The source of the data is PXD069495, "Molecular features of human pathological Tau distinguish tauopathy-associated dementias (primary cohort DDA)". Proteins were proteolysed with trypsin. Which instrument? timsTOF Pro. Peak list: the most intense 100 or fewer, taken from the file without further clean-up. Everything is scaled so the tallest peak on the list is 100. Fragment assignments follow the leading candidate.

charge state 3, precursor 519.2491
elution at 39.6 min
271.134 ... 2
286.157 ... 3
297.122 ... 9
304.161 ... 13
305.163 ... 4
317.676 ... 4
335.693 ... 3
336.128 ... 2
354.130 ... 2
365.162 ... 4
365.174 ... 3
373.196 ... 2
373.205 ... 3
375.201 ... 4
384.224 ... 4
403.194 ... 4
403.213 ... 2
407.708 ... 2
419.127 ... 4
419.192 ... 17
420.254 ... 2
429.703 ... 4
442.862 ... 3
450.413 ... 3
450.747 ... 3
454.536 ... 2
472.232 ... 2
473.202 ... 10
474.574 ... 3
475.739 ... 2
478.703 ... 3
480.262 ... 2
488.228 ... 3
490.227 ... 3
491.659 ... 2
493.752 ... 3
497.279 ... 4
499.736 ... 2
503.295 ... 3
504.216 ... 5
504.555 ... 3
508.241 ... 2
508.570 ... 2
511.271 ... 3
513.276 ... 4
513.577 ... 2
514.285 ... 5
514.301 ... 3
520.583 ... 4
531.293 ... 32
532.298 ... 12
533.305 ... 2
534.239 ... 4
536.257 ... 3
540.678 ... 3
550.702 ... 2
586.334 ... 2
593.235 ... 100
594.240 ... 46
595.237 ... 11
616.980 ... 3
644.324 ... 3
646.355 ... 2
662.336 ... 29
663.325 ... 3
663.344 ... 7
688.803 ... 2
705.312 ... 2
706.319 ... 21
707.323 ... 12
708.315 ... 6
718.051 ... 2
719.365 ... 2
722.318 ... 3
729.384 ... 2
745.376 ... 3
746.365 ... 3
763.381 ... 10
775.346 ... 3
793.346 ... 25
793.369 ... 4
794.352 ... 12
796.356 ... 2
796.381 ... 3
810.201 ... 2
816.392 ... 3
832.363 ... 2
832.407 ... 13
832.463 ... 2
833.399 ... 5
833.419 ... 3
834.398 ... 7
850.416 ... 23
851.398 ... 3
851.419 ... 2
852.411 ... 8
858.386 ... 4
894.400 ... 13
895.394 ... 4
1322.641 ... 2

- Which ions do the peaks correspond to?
  297.122  y(4)++
304.161  y(2)+
305.163  y(2)+ isotope
384.224  b(4)+
419.127  int(C(pam)DE)
419.192  y(3)+
503.295  a(5)+
504.216  y(8)-H2O++
513.276  b(5)-H2O+
513.577  parent-NH3+++
531.293  b(5)+
532.298  b(5)+ isotope
533.305  b(5)+ 2nd isotope
534.239  int(PASFM)
593.235  y(4)+
594.240  y(4)+ isotope
644.324  b(6)-H2O+
662.336  b(6)+
663.344  b(6)+ isotope
705.312  y(12)-H2O++
706.319  y(5)+
707.323  y(5)+ isotope
745.376  b(7)-H2O+
763.381  b(7)+
775.346  y(6)-H2O+
793.346  y(6)+
794.352  y(6)+ isotope
832.407  b(8)-H2O+
850.416  b(8)+
851.419  b(8)+ isotope
894.400  y(7)+

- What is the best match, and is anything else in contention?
  KPASFMTSIC(pam)DER
Probability: 99%
Other contenders: n/a